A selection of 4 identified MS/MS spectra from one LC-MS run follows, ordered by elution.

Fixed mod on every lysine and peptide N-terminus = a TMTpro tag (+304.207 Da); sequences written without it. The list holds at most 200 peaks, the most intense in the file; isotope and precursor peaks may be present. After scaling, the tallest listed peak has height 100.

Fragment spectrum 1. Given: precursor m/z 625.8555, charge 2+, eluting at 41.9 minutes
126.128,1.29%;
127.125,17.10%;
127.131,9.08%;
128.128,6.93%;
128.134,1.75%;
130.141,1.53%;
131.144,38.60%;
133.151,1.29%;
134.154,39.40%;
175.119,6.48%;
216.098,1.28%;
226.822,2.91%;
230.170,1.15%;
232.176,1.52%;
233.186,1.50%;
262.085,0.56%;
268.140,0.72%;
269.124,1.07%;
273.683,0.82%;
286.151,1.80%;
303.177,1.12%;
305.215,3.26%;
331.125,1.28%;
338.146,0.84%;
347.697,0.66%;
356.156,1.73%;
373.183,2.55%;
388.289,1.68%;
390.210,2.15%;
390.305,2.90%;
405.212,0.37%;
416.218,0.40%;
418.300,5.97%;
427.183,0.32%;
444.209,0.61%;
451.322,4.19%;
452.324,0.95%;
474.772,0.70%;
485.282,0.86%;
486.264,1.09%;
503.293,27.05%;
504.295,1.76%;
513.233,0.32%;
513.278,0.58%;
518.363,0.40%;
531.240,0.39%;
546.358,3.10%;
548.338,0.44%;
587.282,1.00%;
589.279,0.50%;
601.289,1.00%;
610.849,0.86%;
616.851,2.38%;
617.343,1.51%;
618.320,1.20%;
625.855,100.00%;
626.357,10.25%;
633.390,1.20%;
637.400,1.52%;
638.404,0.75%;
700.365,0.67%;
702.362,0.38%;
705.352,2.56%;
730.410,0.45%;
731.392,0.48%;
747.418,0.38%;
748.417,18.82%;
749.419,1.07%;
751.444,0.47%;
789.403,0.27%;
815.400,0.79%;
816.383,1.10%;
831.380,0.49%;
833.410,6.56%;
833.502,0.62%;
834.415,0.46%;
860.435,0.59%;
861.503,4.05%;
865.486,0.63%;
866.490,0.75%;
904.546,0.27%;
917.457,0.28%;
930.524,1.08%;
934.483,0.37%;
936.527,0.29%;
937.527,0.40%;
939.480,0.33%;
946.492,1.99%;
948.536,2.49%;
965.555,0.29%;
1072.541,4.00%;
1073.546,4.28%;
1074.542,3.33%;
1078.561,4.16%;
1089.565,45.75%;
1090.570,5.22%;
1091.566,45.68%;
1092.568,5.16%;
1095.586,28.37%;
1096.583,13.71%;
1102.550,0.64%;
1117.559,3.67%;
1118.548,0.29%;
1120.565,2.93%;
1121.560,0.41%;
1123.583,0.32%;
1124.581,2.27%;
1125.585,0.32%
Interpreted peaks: [(175.119, "y1"), (303.177, "y2"), (390.210, "y3"), (503.293, "y4"), (618.320, "y5"), (705.352, "y6"), (833.410, "y7"), (418.300, "b1"), (546.358, "b2"), (633.390, "b3"), (748.417, "b4"), (861.503, "b5"), (948.536, "b6"), (286.151, "y2-NH3"), (373.183, "y3-NH3"), (485.282, "y4-H2O"), (486.264, "y4-NH3"), (601.289, "y5-NH3"), (815.400, "y7-H2O"), (816.383, "y7-NH3"), (730.410, "b4-H2O"), (731.392, "b4-NH3"), (930.524, "b6-H2O"), (390.305, "a1"), (518.363, "a2"), (833.502, "a5"), (616.851, "precursor-H2O²⁺"), (617.343, "precursor-NH3²⁺"), (625.855, "precursor²⁺"), (331.125, "int(QSD)"), (444.209, "int(QSDI)"), (305.215, "cleaved tag"), (126.128, "reporter"), (127.125, "reporter"), (127.131, "reporter"), (128.128, "reporter"), (128.134, "reporter"), (130.141, "reporter"), (131.144, "reporter"), (133.151, "reporter"), (134.154, "reporter"), (504.295, "y4 isotope"), (626.357, "precursor²⁺ isotope"), (749.419, "b4 isotope"), (834.415, "y7 isotope")]
Interpretation: IQSDISQR, probability 99%
Modifications: only the fixed ones; Formula: C46[13C]7H92N14[15N]2O18; Calculated monoisotopic mass: 1249.6951 Da; Precursor neutral mass: 1249.696 Da

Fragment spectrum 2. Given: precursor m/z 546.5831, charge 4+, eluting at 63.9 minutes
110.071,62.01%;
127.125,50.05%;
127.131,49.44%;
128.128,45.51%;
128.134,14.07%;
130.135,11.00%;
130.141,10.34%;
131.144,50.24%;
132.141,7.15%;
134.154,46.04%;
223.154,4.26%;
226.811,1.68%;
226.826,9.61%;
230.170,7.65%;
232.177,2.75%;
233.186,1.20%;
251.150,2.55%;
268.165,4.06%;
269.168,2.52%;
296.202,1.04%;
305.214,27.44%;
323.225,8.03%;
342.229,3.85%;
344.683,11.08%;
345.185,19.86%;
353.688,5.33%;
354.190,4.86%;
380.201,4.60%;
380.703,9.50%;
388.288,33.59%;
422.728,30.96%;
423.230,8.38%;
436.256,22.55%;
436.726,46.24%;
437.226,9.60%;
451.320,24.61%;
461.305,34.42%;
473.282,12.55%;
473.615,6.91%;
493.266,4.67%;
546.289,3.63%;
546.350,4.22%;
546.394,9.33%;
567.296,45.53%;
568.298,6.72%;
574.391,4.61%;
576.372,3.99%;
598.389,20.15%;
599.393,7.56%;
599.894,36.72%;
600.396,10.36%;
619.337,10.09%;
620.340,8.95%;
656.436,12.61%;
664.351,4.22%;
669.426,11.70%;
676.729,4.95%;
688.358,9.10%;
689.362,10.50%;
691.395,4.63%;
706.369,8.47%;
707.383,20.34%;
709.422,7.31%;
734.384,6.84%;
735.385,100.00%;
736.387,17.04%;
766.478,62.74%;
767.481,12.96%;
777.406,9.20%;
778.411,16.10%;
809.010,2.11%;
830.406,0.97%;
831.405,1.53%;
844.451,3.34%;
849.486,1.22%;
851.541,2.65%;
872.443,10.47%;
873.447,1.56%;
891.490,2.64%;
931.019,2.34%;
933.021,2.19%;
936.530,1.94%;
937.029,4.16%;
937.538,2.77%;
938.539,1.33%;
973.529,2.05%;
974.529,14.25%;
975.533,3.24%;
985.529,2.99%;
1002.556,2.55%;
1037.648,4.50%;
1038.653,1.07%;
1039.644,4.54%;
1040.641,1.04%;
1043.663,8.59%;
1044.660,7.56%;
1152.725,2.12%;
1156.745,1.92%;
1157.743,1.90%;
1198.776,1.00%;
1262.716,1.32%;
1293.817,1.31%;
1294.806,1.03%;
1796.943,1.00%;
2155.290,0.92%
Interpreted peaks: [(451.320, "y1"), (598.389, "y2"), (669.426, "y3"), (766.478, "y4"), (1198.776, "y5"), (599.894, "y5²⁺"), (656.436, "y6²⁺"), (809.010, "y9²⁺"), (436.256, "b1"), (567.296, "b2"), (664.351, "b3"), (735.385, "b4"), (872.443, "b5"), (436.726, "b5²⁺"), (985.529, "b6"), (493.266, "b6²⁺"), (709.422, "b7²⁺"), (473.282, "b7³⁺"), (844.451, "a5"), (223.154, "int(HI-CO)"), (251.150, "int(HI)"), (546.394, "int(IK)"), (851.541, "int(PAHIK)"), (110.071, "imm(H)"), (305.214, "cleaved tag"), (127.125, "reporter"), (127.131, "reporter"), (128.128, "reporter"), (128.134, "reporter"), (130.135, "reporter"), (130.141, "reporter"), (131.144, "reporter"), (132.141, "reporter"), (134.154, "reporter"), (437.226, "b5²⁺ isotope"), (473.615, "b7³⁺ isotope"), (568.298, "b2 isotope"), (599.393, "y2 isotope"), (600.396, "y5²⁺ isotope"), (736.387, "b4 isotope"), (767.481, "y4 isotope"), (873.447, "b5 isotope")]
Interpretation: MMPAHIKPAFK, probability 99%
Modifications: only the fixed ones; Formula: C83[13C]21H170N18[15N]6O21S2; Calculated monoisotopic mass: 2182.2940 Da; Precursor neutral mass: 2182.303 Da

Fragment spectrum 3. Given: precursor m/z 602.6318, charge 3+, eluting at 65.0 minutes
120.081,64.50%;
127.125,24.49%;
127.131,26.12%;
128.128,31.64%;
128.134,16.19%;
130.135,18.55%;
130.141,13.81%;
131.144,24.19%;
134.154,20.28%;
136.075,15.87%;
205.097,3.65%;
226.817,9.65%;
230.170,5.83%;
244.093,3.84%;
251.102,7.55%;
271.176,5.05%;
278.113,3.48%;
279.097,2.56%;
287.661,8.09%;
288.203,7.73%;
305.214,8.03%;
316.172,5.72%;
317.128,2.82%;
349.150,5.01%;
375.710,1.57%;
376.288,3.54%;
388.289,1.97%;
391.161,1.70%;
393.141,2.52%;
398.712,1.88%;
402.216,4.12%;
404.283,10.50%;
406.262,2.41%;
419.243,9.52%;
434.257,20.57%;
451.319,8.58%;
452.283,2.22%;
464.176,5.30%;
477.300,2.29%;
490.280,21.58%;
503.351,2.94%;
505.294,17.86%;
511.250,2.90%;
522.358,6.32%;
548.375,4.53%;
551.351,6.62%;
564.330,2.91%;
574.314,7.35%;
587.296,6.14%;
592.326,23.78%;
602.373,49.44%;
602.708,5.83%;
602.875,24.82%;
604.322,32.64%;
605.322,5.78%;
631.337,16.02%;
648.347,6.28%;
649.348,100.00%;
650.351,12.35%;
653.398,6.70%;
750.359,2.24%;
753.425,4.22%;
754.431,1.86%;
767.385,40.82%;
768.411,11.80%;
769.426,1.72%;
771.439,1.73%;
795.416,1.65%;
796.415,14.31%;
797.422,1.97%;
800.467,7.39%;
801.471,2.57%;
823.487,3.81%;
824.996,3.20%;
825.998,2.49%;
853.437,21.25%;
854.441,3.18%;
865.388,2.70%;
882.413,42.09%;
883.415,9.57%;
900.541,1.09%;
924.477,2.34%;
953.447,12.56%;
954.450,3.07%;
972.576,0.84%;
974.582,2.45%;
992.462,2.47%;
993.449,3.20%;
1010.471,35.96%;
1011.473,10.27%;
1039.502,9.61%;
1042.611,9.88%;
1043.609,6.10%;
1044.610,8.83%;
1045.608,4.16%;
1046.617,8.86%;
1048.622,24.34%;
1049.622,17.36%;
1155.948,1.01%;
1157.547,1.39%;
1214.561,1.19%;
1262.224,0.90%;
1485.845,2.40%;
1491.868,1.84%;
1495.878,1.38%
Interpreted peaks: [(288.203, "y2"), (419.243, "y3"), (490.280, "y4"), (604.322, "y5"), (767.385, "y6"), (882.413, "y7"), (953.447, "y8"), (1010.471, "y9"), (1157.547, "y10"), (1214.561, "y11"), (434.257, "b1"), (505.294, "b2"), (592.326, "b3"), (649.348, "b4"), (796.415, "b5"), (853.437, "b6"), (924.477, "b7"), (1039.502, "b8"), (271.176, "y2-NH3"), (402.216, "y3-NH3"), (587.296, "y5-NH3"), (750.359, "y6-NH3"), (865.388, "y7-NH3"), (992.462, "y9-H2O"), (993.449, "y9-NH3"), (574.314, "b3-H2O"), (631.337, "b4-H2O"), (406.262, "a1"), (477.300, "a2"), (564.330, "a3"), (205.097, "int(GF)"), (244.093, "int(GAD)"), (251.102, "int(DY-CO)"), (278.113, "int(YN)"), (279.097, "int(DY)"), (317.128, "int(NAM)"), (349.150, "int(YNA)"), (391.161, "int(FGAD)"), (393.141, "int(DYN)"), (464.176, "int(ADYN)"), (120.081, "imm(F)"), (136.075, "imm(Y)"), (305.214, "cleaved tag"), (127.125, "reporter"), (127.131, "reporter"), (128.128, "reporter"), (128.134, "reporter"), (130.135, "reporter"), (130.141, "reporter"), (131.144, "reporter"), (134.154, "reporter"), (605.322, "y5 isotope"), (650.351, "b4 isotope"), (797.422, "b5 isotope"), (854.441, "b6 isotope"), (883.415, "y7 isotope"), (954.450, "y8 isotope"), (1011.473, "y9 isotope")]
Interpretation: EASGFGADYNAMIR, probability 99%
Modifications: only the fixed ones; Formula: C72[13C]7H121N19[15N]2O25S; Calculated monoisotopic mass: 1804.8739 Da; Precursor neutral mass: 1804.874 Da

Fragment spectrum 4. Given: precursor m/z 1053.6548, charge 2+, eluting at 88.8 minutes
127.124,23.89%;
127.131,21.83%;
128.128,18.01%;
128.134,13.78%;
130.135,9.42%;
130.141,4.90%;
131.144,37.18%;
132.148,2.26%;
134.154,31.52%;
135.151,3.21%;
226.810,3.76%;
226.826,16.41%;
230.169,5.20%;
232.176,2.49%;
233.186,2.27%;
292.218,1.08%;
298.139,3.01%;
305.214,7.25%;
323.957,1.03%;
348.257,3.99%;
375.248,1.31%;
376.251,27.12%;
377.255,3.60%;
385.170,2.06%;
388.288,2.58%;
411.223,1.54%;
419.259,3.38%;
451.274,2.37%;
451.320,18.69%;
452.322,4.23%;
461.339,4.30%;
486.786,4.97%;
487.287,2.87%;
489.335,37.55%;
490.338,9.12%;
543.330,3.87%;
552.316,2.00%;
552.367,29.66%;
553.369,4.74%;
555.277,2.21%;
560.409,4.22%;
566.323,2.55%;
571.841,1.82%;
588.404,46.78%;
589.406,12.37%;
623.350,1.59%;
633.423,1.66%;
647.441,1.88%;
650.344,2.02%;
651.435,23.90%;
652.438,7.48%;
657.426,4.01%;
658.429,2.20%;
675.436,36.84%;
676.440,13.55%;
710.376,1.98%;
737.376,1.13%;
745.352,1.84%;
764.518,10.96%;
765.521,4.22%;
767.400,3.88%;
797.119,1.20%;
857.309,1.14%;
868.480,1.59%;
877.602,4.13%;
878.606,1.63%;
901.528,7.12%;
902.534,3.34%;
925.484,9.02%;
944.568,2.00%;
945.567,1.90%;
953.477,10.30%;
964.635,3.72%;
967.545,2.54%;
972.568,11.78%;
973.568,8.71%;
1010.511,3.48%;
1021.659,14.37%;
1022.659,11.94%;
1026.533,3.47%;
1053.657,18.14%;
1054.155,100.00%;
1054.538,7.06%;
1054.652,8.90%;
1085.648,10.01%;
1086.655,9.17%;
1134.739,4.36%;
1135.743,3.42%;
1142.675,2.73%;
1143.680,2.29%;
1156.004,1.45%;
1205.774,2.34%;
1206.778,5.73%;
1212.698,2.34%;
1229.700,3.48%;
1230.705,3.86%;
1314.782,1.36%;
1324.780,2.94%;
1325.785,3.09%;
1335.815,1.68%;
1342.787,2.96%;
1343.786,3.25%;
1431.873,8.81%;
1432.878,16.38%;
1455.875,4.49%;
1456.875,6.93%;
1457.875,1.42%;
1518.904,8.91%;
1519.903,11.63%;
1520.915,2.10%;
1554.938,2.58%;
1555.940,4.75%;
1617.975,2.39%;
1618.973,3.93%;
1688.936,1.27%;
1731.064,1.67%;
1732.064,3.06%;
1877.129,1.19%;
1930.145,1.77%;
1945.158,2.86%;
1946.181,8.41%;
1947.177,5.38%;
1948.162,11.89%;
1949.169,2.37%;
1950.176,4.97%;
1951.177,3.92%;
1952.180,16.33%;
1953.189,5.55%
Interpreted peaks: [(451.320, "y1"), (552.367, "y2"), (651.435, "y3"), (764.518, "y4"), (877.602, "y5"), (964.635, "y6"), (1021.659, "y7"), (1134.739, "y8"), (1205.774, "y9"), (1431.873, "y11"), (1518.904, "y12"), (1617.975, "y13"), (1731.064, "y14"), (376.251, "b1"), (489.335, "b2"), (588.404, "b3"), (675.436, "b4"), (901.528, "b6"), (972.568, "b7"), (1085.648, "b8"), (1142.675, "b9"), (1229.700, "b10"), (1342.787, "b11"), (1455.875, "b12"), (1554.938, "b13"), (633.423, "y3-H2O"), (657.426, "b4-H2O"), (1324.780, "b11-H2O"), (348.257, "a1"), (461.339, "a2"), (560.409, "a3"), (647.441, "a4"), (944.568, "a7"), (1053.657, "precursor²⁺"), (298.139, "int(PEA)"), (385.170, "int(SPEA)"), (411.223, "int(PEAI)"), (555.277, "int(PEAIGS)"), (305.214, "cleaved tag"), (127.124, "reporter"), (127.131, "reporter"), (128.128, "reporter"), (128.134, "reporter"), (130.135, "reporter"), (130.141, "reporter"), (131.144, "reporter"), (132.148, "reporter"), (134.154, "reporter"), (135.151, "reporter"), (377.255, "b1 isotope"), (452.322, "y1 isotope"), (490.338, "b2 isotope"), (553.369, "y2 isotope"), (589.406, "b3 isotope"), (652.438, "y3 isotope"), (658.429, "b4-H2O isotope"), (676.440, "b4 isotope"), (765.521, "y4 isotope"), (878.606, "y5 isotope"), (902.534, "b6 isotope"), (945.567, "a7 isotope"), (973.568, "b7 isotope"), (1022.659, "y7 isotope"), (1086.655, "b8 isotope"), (1135.743, "y8 isotope"), (1143.680, "b9 isotope"), (1230.705, "b10 isotope"), (1325.785, "b11-H2O isotope"), (1343.786, "b11 isotope"), (1456.875, "b12 isotope"), (1457.875, "b12 2nd isotope"), (1519.903, "y12 isotope"), (1520.915, "y12 2nd isotope"), (1555.940, "b13 isotope"), (1618.973, "y13 isotope"), (1732.064, "y14 isotope")]
Interpretation: ALVSPEAIGSLIVTK, probability 99%
Modifications: only the fixed ones; Formula: C84[13C]14H170N18[15N]4O27; Calculated monoisotopic mass: 2105.2957 Da; Precursor neutral mass: 2105.295 Da

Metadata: The proteins underwent trypsin digestion. Instrument | Orbitrap Fusion Lumos.